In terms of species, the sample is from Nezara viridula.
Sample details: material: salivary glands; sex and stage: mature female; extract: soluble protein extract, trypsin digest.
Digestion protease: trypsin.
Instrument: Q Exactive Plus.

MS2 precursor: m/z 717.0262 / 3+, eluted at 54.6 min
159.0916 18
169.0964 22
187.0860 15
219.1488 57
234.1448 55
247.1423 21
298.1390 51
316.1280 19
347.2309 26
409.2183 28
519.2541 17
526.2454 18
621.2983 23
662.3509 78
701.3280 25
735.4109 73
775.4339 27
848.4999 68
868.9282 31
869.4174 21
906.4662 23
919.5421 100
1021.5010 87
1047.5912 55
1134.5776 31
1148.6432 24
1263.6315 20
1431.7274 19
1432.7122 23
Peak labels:
y2 +SK: 234.14
y3 +L: 347.23
y5 +WE: 662.35
y6 +L: 775.43
y7 +M: 906.47
y8 +D: 1021.50
y9 +I: 1134.58
y10 +E: 1263.63
y12 +PA: 1431.73
b2 +FV: 247.14
b5 +TGN: 519.25
b7-NH3: 701.33
b9-NH3: 869.42
a2: 219.15
int PA: 169.10
int PAE: 298.14
int WE: 316.13
imm W: 159.09
Best hit: FVTGNAQPAEIDMLWELSK
How sure: 0.99
Mods: none | Calculated monoisotopic mass: 2148.0561 Da | Backbone bonds with an ion: 11 of 18 | From protein: NADH dehydrogenase [ubiquinone] flavoprotein 1, mitochondrial (NEZAVI_LOCUS6902, A0A9P0H7P9) | Residues: 408-426 | Protein's organism: Nezara viridula